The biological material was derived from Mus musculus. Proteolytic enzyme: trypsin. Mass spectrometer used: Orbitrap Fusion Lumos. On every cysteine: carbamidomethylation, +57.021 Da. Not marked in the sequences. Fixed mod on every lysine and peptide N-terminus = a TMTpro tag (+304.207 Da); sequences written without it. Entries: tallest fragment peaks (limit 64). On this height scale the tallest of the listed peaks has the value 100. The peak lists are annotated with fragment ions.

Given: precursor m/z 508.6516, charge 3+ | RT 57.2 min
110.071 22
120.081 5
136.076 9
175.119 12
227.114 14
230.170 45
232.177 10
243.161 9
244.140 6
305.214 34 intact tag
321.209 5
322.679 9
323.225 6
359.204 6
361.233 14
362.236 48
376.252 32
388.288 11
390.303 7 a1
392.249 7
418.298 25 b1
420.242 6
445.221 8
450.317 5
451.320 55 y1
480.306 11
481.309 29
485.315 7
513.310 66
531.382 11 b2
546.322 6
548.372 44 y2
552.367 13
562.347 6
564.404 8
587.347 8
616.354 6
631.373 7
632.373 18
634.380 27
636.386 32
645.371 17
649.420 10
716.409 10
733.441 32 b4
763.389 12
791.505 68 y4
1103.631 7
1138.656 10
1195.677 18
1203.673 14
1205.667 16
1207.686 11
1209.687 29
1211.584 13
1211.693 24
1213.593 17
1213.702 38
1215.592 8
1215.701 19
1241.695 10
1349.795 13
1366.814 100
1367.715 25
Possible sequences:
1. LLSDSRPK: 0.95
PTMs: only the fixed ones; Formula: C55[13C]14H120N14[15N]4O19; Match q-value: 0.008; Protein match: Protein RRP5 homolog (Pdcd11, Q6NS46); Residues: 612-619; Organism: Mus musculus; Order not shown by the fragments: S3-D4, S5-R6